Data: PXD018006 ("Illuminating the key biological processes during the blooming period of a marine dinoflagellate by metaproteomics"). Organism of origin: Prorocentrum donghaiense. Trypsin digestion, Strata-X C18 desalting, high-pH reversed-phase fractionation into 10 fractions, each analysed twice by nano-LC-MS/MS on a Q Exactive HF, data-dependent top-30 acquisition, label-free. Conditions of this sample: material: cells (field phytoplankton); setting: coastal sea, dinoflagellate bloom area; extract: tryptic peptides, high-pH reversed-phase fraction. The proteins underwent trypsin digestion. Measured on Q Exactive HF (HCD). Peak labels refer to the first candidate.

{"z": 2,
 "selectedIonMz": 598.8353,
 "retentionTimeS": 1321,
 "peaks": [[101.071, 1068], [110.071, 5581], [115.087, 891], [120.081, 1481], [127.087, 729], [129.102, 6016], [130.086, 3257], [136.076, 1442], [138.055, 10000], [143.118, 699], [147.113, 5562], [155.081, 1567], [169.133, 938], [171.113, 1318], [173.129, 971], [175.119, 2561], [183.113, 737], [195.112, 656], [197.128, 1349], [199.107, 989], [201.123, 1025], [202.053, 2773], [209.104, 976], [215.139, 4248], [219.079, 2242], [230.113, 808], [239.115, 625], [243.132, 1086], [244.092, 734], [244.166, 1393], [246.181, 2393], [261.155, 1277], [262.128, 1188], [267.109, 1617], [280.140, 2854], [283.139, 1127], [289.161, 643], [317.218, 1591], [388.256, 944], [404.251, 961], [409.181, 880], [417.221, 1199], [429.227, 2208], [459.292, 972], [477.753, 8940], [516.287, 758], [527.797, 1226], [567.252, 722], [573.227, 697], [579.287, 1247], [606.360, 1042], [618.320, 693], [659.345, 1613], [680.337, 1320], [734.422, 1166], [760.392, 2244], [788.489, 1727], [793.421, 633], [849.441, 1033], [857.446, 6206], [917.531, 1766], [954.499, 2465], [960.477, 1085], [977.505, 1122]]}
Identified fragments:
* 110.071 = imm H
* 115.087 = a2+
* 129.102 = y1-H2O+
* 130.086 = y1-NH3+
* 147.113 = y1+
* 246.181 = y2+
* 262.128 = b3-H2O+
* 280.140 = b3+
* 317.218 = y3+
* 404.251 = y4+
* 409.181 = b4+
* 527.797 = y10++
* 567.252 = b6+
* 680.337 = b7+
* 788.489 = y8+
* 793.421 = b8+
* 917.531 = y9+
Ranking:
* AAHESAILSAVK: confident
Molecular formula: C52H89N15O17
Matched intensity: 32%
Backbone bonds with an ion: 9 of 11
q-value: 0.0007
Protein match: Uncharacterized protein (PCOR1329_LOCUS67157, A0ABN9WGK3)
Protein positions: 274-285
Residues whose order the peaks leave open: S5-A6